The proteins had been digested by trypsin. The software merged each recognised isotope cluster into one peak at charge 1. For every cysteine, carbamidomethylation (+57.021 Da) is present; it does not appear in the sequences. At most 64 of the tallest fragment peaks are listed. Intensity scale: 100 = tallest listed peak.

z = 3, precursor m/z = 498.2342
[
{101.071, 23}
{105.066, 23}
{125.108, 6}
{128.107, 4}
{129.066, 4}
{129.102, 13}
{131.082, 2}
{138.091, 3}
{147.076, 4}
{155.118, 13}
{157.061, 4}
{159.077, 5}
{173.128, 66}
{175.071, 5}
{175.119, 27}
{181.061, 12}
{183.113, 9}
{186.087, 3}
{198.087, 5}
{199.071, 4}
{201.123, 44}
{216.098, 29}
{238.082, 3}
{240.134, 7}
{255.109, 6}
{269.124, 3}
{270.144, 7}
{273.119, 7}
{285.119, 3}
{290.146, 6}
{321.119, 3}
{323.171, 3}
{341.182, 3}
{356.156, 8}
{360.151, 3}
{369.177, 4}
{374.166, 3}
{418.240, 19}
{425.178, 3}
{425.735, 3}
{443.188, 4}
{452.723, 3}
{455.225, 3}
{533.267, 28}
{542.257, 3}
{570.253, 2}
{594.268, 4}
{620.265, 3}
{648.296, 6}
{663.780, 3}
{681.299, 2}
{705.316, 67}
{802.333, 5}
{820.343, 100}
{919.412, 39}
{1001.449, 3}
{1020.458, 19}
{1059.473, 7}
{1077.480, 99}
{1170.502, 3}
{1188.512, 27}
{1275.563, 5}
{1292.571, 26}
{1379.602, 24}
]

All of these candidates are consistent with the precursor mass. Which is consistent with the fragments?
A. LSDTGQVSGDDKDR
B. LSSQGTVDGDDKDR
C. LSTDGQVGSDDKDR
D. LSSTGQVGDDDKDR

LSSQGTVDGDDKDR, listed as B. Matched b and y ions by option: 9 for A, 13 for B, 8 for C and 10 for D.

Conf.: high
Peak annotations: y1 at 175.119; y2 at 290.146; y3 at 418.240; y4 at 533.267; y5 at 648.296; y6 at 705.316; y7 at 820.343; y8 at 919.412; y9 at 1020.458; y10 at 1077.480; y12 at 1292.571; y13 at 1379.602; b2 at 201.123; y2-NH3 at 273.119; y7-H2O at 802.333; y10-H2O at 1059.473; y11-NH3 at 1188.512; y11-H2O^2 at 594.268; y13-H2O^2 at 681.299; b2-H2O at 183.113; b3-H2O at 270.144; b5-H2O at 455.225; a2 at 173.128; int(GT-CO) at 131.082; int(SS-CO) at 147.076; int(SS-H2O) at 157.061; int(GT) at 159.077; int(SS) at 175.071; int(QG) at 186.087; int(SQ-H2O) at 198.087; int(SQ) at 216.098; int(SSQG) at 360.151; int(SQGT) at 374.166; immonium Q at 101.071